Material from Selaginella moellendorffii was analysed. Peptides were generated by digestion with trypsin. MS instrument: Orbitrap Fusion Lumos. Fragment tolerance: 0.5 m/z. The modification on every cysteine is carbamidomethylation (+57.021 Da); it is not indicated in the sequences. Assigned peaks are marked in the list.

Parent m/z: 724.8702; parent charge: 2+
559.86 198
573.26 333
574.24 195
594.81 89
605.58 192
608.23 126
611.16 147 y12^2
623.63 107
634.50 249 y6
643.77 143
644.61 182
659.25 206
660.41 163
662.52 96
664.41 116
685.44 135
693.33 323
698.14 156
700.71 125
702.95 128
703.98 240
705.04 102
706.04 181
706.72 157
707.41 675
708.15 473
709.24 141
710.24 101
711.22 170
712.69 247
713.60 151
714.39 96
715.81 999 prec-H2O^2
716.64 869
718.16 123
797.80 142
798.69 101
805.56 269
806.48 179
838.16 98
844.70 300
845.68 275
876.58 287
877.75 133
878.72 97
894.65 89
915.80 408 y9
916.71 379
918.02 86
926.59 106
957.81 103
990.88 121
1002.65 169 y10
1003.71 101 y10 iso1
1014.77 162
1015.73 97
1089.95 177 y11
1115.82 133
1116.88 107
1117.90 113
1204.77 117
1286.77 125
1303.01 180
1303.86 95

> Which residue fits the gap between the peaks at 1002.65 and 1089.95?
Delta = 87.30; match: serine (S) (residue mass 87.03).

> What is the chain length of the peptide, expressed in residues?
14 residues.

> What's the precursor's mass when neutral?
Result 1447.726 Da; calc: (m/z − 1.00728) × 2.

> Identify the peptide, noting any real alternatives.
EVMSSPAITLSADK (confident)

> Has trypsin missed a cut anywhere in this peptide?
There are none.

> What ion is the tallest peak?
It is prec-H2O^2 at m/z 715.81: the whole peptide after loss of water.